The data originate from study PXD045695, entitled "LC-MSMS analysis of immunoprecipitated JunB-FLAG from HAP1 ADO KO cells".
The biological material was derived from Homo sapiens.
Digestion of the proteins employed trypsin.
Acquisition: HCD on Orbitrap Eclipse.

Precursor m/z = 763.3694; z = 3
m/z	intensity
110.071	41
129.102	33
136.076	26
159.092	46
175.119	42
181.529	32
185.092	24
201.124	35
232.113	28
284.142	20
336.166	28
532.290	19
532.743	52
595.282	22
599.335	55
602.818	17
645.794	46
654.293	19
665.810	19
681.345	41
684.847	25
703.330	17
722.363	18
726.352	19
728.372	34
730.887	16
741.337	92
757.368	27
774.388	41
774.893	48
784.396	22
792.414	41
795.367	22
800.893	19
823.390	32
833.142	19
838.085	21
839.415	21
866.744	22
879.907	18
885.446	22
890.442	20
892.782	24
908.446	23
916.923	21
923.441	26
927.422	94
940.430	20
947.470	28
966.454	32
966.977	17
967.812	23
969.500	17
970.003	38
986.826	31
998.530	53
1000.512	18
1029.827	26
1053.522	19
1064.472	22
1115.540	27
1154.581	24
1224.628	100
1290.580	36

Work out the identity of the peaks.
175.119	y1
654.293	y5
741.337	y6
927.422	y7
1064.472	y8
532.743	y8++
1290.580	y10
645.794	y10++
916.923	y15++
966.454	y16++
185.092	b2
784.396	b8
885.446	b9
998.530	b10
1224.628	b12
681.345	b13++
774.388	b14++
879.907	y14-NH3++
890.442	b16-H2O++
757.368	precursor-H2O+++
201.124	int(TV)
110.071	immonium H
136.076	immonium Y
159.092	immonium W
774.893	b14++ iso1

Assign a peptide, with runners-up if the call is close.
[+42.0106]-AAATVGRDTLPEHWSYGVC[+57.0215]R
Chance of being right: 99%

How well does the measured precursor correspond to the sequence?
The deviation from the calculated m/z of 763.3674 is +2.6 ppm.

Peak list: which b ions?
b2, b8, b9, b10, b12, b13 and b14.

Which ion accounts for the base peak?
Peak at m/z 1224.628, assigned b12: the first 12 residues (AAATVGRDTLPE), charge 1+.

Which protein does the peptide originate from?
Pleckstrin homology domain-containing family A member 7 (PLEKHA7, Q6IQ23), residues 2 to 21.